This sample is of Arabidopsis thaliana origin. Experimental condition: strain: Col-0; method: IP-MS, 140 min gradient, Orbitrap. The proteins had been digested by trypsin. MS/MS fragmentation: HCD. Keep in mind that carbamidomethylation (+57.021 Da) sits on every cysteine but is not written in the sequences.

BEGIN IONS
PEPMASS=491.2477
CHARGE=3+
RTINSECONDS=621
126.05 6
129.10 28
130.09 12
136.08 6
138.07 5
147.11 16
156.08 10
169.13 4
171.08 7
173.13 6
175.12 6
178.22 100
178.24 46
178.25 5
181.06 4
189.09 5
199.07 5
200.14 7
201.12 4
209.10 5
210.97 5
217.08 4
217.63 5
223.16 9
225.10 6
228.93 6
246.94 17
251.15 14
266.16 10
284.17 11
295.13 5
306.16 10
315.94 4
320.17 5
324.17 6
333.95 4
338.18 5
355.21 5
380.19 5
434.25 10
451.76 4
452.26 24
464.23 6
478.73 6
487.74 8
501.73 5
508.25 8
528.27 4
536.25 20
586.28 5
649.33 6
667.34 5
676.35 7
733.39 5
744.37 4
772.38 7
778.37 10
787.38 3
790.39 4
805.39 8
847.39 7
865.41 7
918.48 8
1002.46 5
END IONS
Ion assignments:
147.11: y(1)
284.17: y(2)
355.21: y(3)
452.26: y(4)
676.35: y(6)
805.39: y(7)
918.48: y(8)
528.27: y(9)^2
217.08: b(2)
667.34: b(6)
129.10: y(1)-18
130.09: y(1)-17
266.16: y(2)-18
338.18: y(3)-17
434.25: y(4)-18
787.38: y(7)-18
199.07: b(2)-18
536.25: b(5)-18
649.33: b(6)-18
778.37: b(7)-18
865.41: b(8)-18
1002.46: b(9)-18
501.73: b(9)-18^2
189.09: a(2)
306.16: internal HPA
380.19: internal HLE
Best hit: ESSLHLESHPAHK
Conf.: near certain
Molecular formula: C63H98N20O21
Share of listed intensity explained: 39%
Backbone bonds with an ion: 9 of 12
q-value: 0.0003
Order taken from the database: E1-S2, S3-L4, S8-H9